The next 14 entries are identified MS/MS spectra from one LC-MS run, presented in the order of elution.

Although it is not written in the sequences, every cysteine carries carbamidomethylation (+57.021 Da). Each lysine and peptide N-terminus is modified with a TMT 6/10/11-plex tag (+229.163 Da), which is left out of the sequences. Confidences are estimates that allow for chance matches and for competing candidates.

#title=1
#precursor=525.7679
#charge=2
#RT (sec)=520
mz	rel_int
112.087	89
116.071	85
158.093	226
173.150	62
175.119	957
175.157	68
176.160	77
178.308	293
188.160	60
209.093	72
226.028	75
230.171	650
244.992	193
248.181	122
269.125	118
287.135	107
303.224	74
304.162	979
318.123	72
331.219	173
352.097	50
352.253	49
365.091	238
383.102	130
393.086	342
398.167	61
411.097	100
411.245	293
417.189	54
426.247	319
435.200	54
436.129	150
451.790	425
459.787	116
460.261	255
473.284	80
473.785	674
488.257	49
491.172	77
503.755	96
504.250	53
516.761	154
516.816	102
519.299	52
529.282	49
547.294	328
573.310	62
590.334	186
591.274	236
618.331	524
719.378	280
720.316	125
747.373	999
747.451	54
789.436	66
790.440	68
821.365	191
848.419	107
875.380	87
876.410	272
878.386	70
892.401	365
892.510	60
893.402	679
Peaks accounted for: 175.119 = y1, 304.162 = y2, 591.274 = y5, 720.316 = y6, 331.219 = b1, 460.261 = b2, 547.294 = b3, 618.331 = b4, 747.373 = b5, 876.410 = b6, 158.093 = y1-NH3, 287.135 = y2-NH3, 529.282 = b3-H2O, 303.224 = a1, 519.299 = a3, 590.334 = a4, 719.378 = a5, 848.419 = a6, 516.761 = p-H2O^2, 112.087 = immonium R-NH3, 230.171 = whole tag
Top hit: TESAEER (0.99)
Modifications: only the fixed ones; Precursor error: +1.9 ppm; Precursor neutral mass: 1049.521 Da

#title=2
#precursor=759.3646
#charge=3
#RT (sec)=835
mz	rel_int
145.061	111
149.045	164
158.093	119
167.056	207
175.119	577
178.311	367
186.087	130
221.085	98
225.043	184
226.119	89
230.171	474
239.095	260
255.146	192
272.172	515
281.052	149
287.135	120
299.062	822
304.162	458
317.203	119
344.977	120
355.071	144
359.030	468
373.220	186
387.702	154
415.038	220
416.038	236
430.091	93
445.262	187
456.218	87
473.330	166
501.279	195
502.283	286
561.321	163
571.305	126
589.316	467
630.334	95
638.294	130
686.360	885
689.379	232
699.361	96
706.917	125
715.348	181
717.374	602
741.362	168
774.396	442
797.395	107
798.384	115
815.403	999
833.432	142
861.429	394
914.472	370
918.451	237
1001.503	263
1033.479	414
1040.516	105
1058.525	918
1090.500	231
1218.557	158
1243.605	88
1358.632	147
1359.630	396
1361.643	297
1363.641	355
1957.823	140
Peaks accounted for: 175.119 = y1, 272.172 = y2, 373.220 = y3, 501.279 = y4, 686.360 = y6, 815.403 = y7, 914.472 = y8, 1001.503 = y9, 1058.525 = y10, 1243.605 = y12, 1358.632 = y13, 317.203 = b1, 445.262 = b2, 502.283 = b3, 589.316 = b4, 717.374 = b5, 774.396 = b6, 861.429 = b7, 918.451 = b8, 1033.479 = b9, 1090.500 = b10, 1218.557 = b11, 158.093 = y1-NH3, 255.146 = y2-NH3, 797.395 = y7-H2O, 798.384 = y7-NH3, 1040.516 = y10-H2O, 571.305 = b4-H2O, 699.361 = b5-H2O, 561.321 = a4, 689.379 = a5, 833.432 = a7, 145.061 = internal GS, 186.087 = internal QG, 230.171 = whole tag
Top hit: SQGSQGSGDGQGSVEGQQTPR (0.99)
Modifications: only the fixed ones; Precursor error: +4.0 ppm; Precursor neutral mass: 2275.072 Da

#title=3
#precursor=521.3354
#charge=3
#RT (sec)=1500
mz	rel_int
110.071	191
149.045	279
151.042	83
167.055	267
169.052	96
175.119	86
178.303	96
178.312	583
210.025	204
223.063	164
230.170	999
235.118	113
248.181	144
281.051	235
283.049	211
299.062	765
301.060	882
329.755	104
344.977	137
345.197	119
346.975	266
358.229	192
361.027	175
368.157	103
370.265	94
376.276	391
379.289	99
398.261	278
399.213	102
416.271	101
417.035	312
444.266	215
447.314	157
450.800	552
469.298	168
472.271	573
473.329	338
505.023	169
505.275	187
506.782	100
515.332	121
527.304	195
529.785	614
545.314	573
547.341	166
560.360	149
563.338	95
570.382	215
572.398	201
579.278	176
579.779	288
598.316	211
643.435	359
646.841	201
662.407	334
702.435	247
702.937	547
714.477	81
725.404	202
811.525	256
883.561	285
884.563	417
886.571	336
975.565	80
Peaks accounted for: 376.276 = y1, 447.314 = y2, 662.407 = y4, 975.565 = y7, 450.800 = b4^2, 883.561 = b4-NH3, 515.332 = p-H2O^3, 230.170 = whole tag
Top hit: KVVDQSAK (0.90)
Modifications: only the fixed ones; Precursor error: +2.3 ppm; Precursor neutral mass: 1560.984 Da

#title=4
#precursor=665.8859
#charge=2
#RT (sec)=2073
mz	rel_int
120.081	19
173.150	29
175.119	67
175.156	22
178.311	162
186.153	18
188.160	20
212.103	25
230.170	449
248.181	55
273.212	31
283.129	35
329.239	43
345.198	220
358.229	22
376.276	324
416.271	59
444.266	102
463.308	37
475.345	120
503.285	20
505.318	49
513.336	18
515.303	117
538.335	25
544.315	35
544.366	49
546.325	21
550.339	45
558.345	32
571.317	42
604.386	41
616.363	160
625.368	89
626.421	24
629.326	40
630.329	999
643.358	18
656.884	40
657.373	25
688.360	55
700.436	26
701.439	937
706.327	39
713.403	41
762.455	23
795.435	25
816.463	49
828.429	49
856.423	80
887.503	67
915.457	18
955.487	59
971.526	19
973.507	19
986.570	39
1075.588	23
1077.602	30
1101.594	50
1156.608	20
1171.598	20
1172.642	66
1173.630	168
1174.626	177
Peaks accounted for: 376.276 = y1, 475.345 = y2, 604.386 = y3, 701.439 = y4, 816.463 = y5, 887.503 = y6, 986.570 = y7, 345.198 = b1, 444.266 = b2, 515.303 = b3, 630.329 = b4, 856.423 = b6, 955.487 = b7, 416.271 = a2, 828.429 = a6, 656.884 = p-H2O^2, 657.373 = p-NH3^2, 230.170 = whole tag
Top hit: DVADPEVK (0.99)
Modifications: only the fixed ones; Precursor error: +2.0 ppm; Precursor neutral mass: 1329.757 Da

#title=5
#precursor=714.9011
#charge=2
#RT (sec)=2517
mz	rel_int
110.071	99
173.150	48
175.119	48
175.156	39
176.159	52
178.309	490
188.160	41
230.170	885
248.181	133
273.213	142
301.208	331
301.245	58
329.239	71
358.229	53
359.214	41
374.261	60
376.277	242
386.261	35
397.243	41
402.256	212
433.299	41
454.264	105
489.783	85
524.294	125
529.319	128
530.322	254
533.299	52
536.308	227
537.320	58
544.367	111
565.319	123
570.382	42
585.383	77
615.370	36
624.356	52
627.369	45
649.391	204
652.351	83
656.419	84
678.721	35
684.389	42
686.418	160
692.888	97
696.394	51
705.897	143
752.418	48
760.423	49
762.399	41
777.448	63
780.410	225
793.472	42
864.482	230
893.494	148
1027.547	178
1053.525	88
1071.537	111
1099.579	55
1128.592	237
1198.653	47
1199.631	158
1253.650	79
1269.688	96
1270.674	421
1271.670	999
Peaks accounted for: 376.277 = y1, 536.308 = y2, 649.391 = y3, 777.448 = y4, 864.482 = y5, 1027.547 = y6, 1128.592 = y7, 301.208 = b1, 402.256 = b2, 565.319 = b3, 652.351 = b4, 780.410 = b5, 893.494 = b6, 1053.525 = b7, 760.423 = y4-NH3, 762.399 = b5-H2O, 273.213 = a1, 374.261 = a2, 537.320 = a3, 624.356 = a4, 752.418 = a5, 705.897 = p-H2O^2, 230.170 = whole tag
Top hit: ATYSQLCK (0.99)
Modifications: only the fixed ones; Precursor error: +2.0 ppm; Precursor neutral mass: 1427.788 Da

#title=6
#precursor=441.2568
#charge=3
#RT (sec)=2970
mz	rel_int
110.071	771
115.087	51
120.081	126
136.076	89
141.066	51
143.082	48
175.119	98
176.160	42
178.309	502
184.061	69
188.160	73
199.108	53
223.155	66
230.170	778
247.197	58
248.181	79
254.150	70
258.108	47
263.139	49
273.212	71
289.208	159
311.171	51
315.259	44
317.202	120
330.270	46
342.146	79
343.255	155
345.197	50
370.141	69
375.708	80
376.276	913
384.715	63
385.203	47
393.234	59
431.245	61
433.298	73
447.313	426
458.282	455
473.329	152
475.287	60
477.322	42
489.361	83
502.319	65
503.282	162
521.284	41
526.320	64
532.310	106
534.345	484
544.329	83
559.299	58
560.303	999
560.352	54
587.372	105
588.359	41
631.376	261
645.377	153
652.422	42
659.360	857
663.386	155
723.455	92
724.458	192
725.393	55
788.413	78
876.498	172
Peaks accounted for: 376.276 = y1, 447.313 = y2, 534.345 = y3, 663.386 = y4, 317.202 = b1, 503.282 = b2, 560.303 = b3, 788.413 = b5, 645.377 = y4-H2O, 289.208 = a1, 475.287 = a2, 532.310 = a3, 230.170 = whole tag
Top hit: SWGVESAK (0.99)
Modifications: only the fixed ones; Precursor error: +3.2 ppm; Precursor neutral mass: 1320.749 Da

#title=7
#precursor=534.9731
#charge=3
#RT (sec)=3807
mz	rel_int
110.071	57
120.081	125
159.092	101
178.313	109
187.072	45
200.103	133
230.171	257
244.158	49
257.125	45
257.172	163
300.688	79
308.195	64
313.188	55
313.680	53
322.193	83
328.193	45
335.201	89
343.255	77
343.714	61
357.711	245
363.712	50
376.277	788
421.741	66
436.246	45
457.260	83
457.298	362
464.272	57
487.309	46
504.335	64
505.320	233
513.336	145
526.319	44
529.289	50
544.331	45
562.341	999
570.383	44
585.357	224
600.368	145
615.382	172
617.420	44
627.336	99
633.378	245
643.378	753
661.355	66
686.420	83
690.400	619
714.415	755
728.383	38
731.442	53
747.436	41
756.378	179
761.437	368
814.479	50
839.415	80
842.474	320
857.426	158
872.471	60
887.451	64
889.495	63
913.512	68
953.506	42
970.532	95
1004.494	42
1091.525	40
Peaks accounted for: 376.277 = y1, 505.320 = y2, 562.341 = y3, 633.378 = y4, 690.400 = y5, 761.437 = y6, 889.495 = y7, 343.255 = b1, 457.298 = b2, 643.378 = b3, 714.415 = b4, 842.474 = b5, 913.512 = b6, 970.532 = b7, 487.309 = y2-H2O, 244.158 = y2-H2O^2, 544.331 = y3-H2O, 872.471 = y7-NH3, 436.246 = y7-H2O^2, 953.506 = b7-NH3, 615.382 = a3, 686.420 = a4, 814.479 = a5, 187.072 = internal GE, 200.103 = internal AQ, 257.125 = internal QAG, 159.092 = immonium W, 230.171 = whole tag
Top hit: LNWAQAGAGEK (0.99)
Modifications: only the fixed ones; Precursor error: +2.7 ppm; Precursor neutral mass: 1601.897 Da

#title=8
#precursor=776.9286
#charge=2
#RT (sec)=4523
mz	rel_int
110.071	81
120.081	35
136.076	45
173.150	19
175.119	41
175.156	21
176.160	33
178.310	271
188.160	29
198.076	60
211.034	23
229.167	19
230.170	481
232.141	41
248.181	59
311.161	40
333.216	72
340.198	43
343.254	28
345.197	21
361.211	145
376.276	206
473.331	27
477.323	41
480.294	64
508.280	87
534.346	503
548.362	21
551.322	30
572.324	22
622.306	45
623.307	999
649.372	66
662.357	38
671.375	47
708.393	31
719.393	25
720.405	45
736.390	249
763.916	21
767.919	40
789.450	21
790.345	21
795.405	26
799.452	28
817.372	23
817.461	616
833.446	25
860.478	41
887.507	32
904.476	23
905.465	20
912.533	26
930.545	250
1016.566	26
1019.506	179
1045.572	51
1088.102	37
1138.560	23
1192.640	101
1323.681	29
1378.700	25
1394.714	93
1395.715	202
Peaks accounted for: 376.276 = y1, 477.323 = y2, 534.346 = y3, 649.372 = y4, 720.405 = y5, 817.461 = y6, 930.545 = y7, 1045.572 = y8, 1192.640 = y9, 361.211 = b1, 508.280 = b2, 623.307 = b3, 736.390 = b4, 833.446 = b5, 904.476 = b6, 1019.506 = b7, 799.452 = y6-H2O, 912.533 = y7-H2O, 333.216 = a1, 708.393 = a4, 767.919 = p-H2O^2, 120.081 = immonium F, 230.170 = whole tag
Top hit: MFDIPADGTK (0.99)
Modifications: only the fixed ones; Precursor error: +3.5 ppm; Precursor neutral mass: 1551.843 Da

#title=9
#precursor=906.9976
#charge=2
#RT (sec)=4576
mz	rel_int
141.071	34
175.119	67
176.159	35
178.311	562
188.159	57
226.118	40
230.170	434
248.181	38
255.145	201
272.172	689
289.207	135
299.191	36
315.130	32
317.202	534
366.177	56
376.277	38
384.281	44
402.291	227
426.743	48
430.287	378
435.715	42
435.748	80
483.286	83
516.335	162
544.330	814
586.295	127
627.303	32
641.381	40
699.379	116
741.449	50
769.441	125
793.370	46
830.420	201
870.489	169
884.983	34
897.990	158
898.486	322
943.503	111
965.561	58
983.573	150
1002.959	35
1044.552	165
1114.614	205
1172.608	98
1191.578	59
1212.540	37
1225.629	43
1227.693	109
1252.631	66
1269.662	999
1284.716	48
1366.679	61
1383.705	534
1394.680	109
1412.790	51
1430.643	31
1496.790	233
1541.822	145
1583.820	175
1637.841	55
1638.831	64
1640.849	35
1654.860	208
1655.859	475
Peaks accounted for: 175.119 = y1, 272.172 = y2, 586.295 = y5, 699.379 = y6, 830.420 = y7, 943.503 = y8, 1044.552 = y9, 1172.608 = y10, 1269.662 = y11, 1383.705 = y12, 1496.790 = y13, 317.202 = b1, 430.287 = b2, 544.330 = b3, 641.381 = b4, 769.441 = b5, 870.489 = b6, 983.573 = b7, 1114.614 = b8, 1227.693 = b9, 1284.716 = b10, 1412.790 = b11, 1541.822 = b12, 255.145 = y2-NH3, 1252.631 = y11-NH3, 1366.679 = y12-NH3, 965.561 = b7-H2O, 289.207 = a1, 402.291 = a2, 516.335 = a3, 741.449 = a5, 897.990 = p-H2O^2, 898.486 = p-NH3^2, 226.118 = internal PQ, 315.130 = internal GQE, 230.170 = whole tag
Top hit: SINPQTIMLGQEPR (0.99)
Modifications: only the fixed ones; Precursor error: +2.2 ppm; Precursor neutral mass: 1811.981 Da

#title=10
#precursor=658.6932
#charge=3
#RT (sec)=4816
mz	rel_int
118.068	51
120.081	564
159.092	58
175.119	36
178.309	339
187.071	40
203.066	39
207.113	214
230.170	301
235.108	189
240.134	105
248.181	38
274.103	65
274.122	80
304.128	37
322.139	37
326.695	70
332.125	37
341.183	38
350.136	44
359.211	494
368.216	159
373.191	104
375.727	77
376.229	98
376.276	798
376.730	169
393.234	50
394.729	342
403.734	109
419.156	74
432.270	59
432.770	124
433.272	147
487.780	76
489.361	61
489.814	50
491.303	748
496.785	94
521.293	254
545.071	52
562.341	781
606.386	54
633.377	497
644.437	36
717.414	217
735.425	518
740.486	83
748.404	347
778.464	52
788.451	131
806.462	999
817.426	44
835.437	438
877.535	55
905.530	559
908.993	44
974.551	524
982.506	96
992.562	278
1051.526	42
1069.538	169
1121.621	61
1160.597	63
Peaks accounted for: 376.276 = y1, 491.303 = y2, 562.341 = y3, 633.377 = y4, 748.404 = y5, 835.437 = y6, 982.506 = y7, 1069.538 = y8, 393.234 = b1, 521.293 = b2, 735.425 = b4, 806.462 = b5, 905.530 = b6, 992.562 = b7, 817.426 = y6-H2O, 1051.526 = y8-H2O, 717.414 = b4-H2O, 788.451 = b5-H2O, 974.551 = b7-H2O, 1121.621 = b8-H2O, 606.386 = a3, 778.464 = a5, 877.535 = a6, 187.071 = internal DA, 203.066 = internal SD, 207.113 = internal SF-CO, 235.108 = internal SF, 274.103 = internal SDA, 304.128 = internal SFS-H2O, 322.139 = internal SFS, 332.125 = internal FSD-H2O, 350.136 = internal FSD, 120.081 = immonium F, 230.170 = whole tag
Top hit: YQITAVSFSDAADK (0.99)
Modifications: only the fixed ones; Precursor error: +3.3 ppm; Precursor neutral mass: 1973.058 Da

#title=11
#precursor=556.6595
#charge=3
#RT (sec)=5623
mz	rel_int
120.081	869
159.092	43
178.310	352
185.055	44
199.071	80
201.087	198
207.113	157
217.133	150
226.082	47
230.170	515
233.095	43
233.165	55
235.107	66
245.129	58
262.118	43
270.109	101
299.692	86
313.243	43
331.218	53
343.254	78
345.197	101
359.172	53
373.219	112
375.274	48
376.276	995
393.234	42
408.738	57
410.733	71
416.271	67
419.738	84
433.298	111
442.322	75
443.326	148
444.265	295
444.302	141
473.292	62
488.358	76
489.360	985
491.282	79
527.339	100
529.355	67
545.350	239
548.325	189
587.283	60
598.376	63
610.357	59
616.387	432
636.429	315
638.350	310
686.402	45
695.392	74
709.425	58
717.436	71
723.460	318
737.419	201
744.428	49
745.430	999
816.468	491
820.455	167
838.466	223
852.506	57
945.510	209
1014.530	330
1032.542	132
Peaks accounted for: 376.276 = y1, 489.360 = y2, 636.429 = y3, 723.460 = y4, 852.506 = y5, 331.218 = b1, 444.302 = b2, 545.350 = b3, 616.387 = b4, 745.430 = b5, 816.468 = b6, 945.510 = b7, 1032.542 = b8, 527.339 = b3-H2O, 598.376 = b4-H2O, 1014.530 = b8-H2O, 717.436 = a5, 201.087 = internal AE, 207.113 = internal SF-CO, 235.107 = internal SF, 120.081 = immonium F, 230.170 = whole tag
Top hit: TLTAEAESFLK (0.99)
Modifications: only the fixed ones; Precursor error: +1.2 ppm; Precursor neutral mass: 1666.957 Da

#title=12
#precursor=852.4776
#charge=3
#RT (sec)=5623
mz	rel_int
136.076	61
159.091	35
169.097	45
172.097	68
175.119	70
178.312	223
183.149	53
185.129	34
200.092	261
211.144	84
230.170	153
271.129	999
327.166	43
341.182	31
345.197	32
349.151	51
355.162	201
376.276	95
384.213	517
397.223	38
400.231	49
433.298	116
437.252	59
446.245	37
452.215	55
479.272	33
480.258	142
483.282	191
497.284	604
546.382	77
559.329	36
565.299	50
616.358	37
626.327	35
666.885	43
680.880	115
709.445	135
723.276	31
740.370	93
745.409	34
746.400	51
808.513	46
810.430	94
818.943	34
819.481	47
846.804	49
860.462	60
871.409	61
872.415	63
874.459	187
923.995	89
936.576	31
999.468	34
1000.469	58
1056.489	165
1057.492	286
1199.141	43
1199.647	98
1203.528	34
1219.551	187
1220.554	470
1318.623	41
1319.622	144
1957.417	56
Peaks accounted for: 376.276 = y1, 433.298 = y2, 546.382 = y3, 709.445 = y4, 808.513 = y5, 936.576 = y6, 345.197 = b1, 446.245 = b2, 559.329 = b3, 745.409 = b4, 616.358 = b6^2, 680.880 = b7^2, 746.400 = b8^2, 810.430 = b9^2, 874.459 = b10^2, 923.995 = b11^2, 846.804 = p-NH3^3, 136.076 = immonium Y, 159.091 = immonium W, 230.170 = whole tag
Top hit: DTIWKEEMQQVYLGK (0.99)
Modifications: only the fixed ones; Precursor error: +1.4 ppm; Precursor neutral mass: 2554.411 Da

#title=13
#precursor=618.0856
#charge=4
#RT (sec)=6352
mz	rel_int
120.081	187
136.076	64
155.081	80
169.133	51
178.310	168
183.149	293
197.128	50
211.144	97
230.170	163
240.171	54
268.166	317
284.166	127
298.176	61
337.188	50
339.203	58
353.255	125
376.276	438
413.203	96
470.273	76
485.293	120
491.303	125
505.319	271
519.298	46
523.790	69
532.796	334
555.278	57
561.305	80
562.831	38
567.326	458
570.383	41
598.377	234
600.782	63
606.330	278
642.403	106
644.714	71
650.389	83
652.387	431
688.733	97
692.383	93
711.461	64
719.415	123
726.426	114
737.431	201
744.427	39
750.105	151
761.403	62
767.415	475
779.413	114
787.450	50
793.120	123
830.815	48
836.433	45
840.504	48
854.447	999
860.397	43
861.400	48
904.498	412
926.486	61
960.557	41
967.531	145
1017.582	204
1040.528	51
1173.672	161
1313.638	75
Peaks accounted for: 376.276 = y1, 491.303 = y2, 606.330 = y3, 719.415 = y4, 960.557 = y7, 692.383 = b4, 779.413 = b5, 926.486 = b6, 1040.528 = b7, 1313.638 = b9, 761.403 = b5-H2O, 120.081 = immonium F, 230.170 = whole tag
Top hit: VFTDSFNCLPVAAVIDDK (0.99)
Modifications: only the fixed ones; Precursor error: +4.3 ppm; Precursor neutral mass: 2468.313 Da

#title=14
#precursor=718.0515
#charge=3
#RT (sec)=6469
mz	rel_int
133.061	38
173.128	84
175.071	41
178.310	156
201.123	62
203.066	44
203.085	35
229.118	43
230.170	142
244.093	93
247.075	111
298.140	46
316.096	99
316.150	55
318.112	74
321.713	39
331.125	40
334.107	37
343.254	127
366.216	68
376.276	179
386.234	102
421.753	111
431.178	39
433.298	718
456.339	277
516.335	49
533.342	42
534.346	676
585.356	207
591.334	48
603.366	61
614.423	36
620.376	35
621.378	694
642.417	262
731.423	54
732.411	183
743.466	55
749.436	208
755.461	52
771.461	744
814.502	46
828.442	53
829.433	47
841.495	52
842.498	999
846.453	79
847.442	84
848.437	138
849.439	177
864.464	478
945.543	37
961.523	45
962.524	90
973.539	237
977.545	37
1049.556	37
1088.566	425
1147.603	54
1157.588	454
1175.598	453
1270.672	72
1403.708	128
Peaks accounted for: 376.276 = y1, 433.298 = y2, 534.346 = y3, 621.378 = y4, 749.436 = y5, 864.464 = y6, 977.545 = y7, 343.254 = b1, 456.339 = b2, 642.417 = b3, 771.461 = b4, 842.498 = b5, 973.539 = b6, 1088.566 = b7, 1175.598 = b8, 1403.708 = b10, 516.335 = y3-H2O, 603.366 = y4-H2O, 731.423 = y5-H2O, 732.411 = y5-NH3, 366.216 = y5-H2O^2, 846.453 = y6-H2O, 847.442 = y6-NH3, 1157.588 = b8-H2O, 1270.672 = b9-H2O, 614.423 = a3, 743.466 = a4, 814.502 = a5, 945.543 = a6, 1147.603 = a8, 173.128 = internal SI-CO, 175.071 = internal DS-CO, 201.123 = internal SI, 203.066 = internal DS, 203.085 = internal AM, 229.118 = internal ID, 244.093 = internal DQ, 247.075 = internal MD, 298.140 = internal DSI-H2O, 316.096 = internal MDS-H2O, 316.150 = internal DSI, 318.112 = internal AMD, 331.125 = internal DQS, 334.107 = internal MDS, 431.178 = internal DSID, 230.170 = whole tag
Top hit: LLWEAMDSIDQSTGK (0.99)
Modifications: only the fixed ones; Precursor error: +1.8 ppm; Precursor neutral mass: 2151.133 Da

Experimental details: The sample material stems from Arabidopsis thaliana. Experimental condition: strain: Col-4; material: seedlings; genotype: wild type; medium: half-strength Murashige and Skoog, 1% sucrose, agar; fraction: 5. Digestion protease: trypsin. Fragmentation was carried out by HCD, with Orbitrap Fusion Lumos as the instrument.